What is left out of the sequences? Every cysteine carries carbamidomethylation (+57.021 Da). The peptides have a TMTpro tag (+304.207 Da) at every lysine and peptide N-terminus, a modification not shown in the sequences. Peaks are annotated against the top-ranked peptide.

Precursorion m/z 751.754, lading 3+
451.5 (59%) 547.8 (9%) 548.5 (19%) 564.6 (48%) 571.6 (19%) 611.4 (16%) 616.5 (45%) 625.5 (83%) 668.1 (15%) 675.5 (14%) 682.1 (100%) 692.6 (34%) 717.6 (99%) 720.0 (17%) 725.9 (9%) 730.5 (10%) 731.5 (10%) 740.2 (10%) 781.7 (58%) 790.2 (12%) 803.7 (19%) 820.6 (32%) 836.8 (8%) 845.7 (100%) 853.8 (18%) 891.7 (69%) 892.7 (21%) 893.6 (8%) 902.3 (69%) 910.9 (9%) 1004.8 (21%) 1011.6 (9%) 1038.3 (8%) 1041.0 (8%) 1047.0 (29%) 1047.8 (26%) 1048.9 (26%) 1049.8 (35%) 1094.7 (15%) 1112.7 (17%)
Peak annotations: 451.5 (y1), 564.6 (y2), 692.6 (y3), 820.6 (y4), 891.7 (y5), 1004.8 (y6), 571.6 (y7^2+), 853.8 (y13^2+), 548.5 (b2), 1011.6 (b7), 1112.7 (b8), 625.5 (b9^2+), 682.1 (b10^2+), 717.6 (b11^2+), 781.7 (b12^2+), 845.7 (b13^2+), 902.3 (b14^2+), 675.5 (y3-17), 1094.7 (b8-18), 616.5 (b9-18^2+), 892.7 (y5 13C)
Peptide: QDTSSSTTHLAQQLK (prob. 99%)
PTMs: only the fixed ones
Share of listed intensity explained: 77%
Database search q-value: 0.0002
Protein: Anillin (ANLN, Q9NQW6)
Residues: 414-428
Organism: Homo sapiens
Order not shown by the fragments: Q1-D2, T3-T7

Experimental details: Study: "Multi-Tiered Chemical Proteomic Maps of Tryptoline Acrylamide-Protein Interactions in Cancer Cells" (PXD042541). Organism of origin: Homo sapiens. Experimental condition: strain: Ramos; material: cells. The protease used was trypsin. Peptides were fragmented with CID. Fragments were measured at unit resolution, so match them within 0.5 m/z.